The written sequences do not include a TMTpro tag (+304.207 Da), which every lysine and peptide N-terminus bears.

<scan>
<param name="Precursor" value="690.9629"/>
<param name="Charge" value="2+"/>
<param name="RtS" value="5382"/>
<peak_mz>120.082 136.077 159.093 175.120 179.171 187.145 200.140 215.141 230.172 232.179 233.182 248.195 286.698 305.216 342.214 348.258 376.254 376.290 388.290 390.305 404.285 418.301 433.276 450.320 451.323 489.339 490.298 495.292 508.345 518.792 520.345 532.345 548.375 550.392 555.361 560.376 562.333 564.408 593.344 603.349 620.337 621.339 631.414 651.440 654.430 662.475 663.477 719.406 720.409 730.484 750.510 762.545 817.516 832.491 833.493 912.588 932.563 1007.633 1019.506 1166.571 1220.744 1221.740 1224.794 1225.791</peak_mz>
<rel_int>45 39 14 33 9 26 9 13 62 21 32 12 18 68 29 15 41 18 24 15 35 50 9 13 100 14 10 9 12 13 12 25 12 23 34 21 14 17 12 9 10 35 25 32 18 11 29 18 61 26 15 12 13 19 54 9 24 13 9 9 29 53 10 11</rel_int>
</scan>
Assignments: 305.216 (tag ion), 376.290 (a1+), 404.285 (b1+), 451.323 (y1+), 532.345 (b2+), 564.408 (y2+), 631.414 (b3+), 651.440 (y3+), 730.484 (b4+), 750.510 (y4+), 817.516 (b5+), 912.588 (b6-H2O+)
Candidate: VQVVSIK
Confidence in the match: fair
Lower-ranked matches: LGGVVSIK (speculative)
Observed mass: 1379.911 Da

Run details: The biological source of the sample is Mus musculus. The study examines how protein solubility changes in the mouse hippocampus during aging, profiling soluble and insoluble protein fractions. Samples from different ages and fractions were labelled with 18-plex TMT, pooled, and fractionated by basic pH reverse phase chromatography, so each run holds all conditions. The sample: run type: fraction series; material: hippocampus; fraction: 14. The digestion used trypsin. Fragmentation was carried out by HCD, with Orbitrap Exploris 480 as the instrument.